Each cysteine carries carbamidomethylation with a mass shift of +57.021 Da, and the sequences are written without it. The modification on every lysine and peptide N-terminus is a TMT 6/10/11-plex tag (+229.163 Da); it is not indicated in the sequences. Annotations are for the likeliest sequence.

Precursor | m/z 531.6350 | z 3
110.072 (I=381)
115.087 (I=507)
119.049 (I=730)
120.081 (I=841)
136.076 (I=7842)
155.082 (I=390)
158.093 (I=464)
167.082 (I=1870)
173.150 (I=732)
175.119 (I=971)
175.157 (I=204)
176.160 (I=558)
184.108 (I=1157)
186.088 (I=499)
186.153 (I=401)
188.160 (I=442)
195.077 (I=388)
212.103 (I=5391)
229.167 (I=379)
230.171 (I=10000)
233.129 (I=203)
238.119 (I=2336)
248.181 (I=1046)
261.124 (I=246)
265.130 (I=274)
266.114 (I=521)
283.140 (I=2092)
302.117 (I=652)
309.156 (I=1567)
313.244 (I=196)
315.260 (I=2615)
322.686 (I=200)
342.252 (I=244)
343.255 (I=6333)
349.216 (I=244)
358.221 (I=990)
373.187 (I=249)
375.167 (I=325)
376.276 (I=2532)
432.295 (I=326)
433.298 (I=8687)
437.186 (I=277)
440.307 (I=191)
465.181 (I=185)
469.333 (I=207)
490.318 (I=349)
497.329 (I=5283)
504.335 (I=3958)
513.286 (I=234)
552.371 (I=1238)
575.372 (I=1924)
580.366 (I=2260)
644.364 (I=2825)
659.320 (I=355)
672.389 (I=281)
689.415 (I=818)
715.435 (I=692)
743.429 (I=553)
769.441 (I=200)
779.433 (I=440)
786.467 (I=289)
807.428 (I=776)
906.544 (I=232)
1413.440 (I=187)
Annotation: 376.276 is y1+ +K, 433.298 is y2+ +G, 504.335 is y3+ +A, 575.372 is y4+ +A, 689.415 is y5+ +N, 786.467 is y6+ +P, 343.255 is b1+ +L, 440.307 is b2+ +P, 497.329 is b3+ +G, 644.364 is b4+ +M(ox), 807.428 is b5+ +Y, 672.389 is y5-NH3+, 769.441 is y6-NH3+, 580.366 is b4-CH4SO+, 743.429 is b5-CH4SO+, 315.260 is a1+, 469.333 is a3+, 779.433 is a5+, 155.082 is int(PG), 158.093 is int(NA-CO), 184.108 is int(PN-CO), 186.088 is int(NA), 212.103 is int(PN), 233.129 is int(YP-CO), 261.124 is int(YP), 283.140 is int(PNA), 302.117 is int(PGM(ox)), 375.167 is int(YPN), 465.181 is int(PGM(ox)Y), 136.076 is immonium Y, 230.171 is tag ion
Putative peptide: LPGM(ox)YPNAAGK
Est. probability: 0.99
Modified residues: oxidation on M4
Formula: C66[13C]8H119N15[15N]2O19S
Theoretical neutral mass: 1591.8798 Da
Explained intensity: 78%
Backbone bonds with an ion: 10 of 10
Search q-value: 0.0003
Measured neutral mass: 1591.883 Da
Stretches of unproven order: none

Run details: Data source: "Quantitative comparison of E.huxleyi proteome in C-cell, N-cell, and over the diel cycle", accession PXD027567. The specimen is from Emiliania huxleyi. Protease: trypsin. Acquisition: HCD on Q Exactive HF.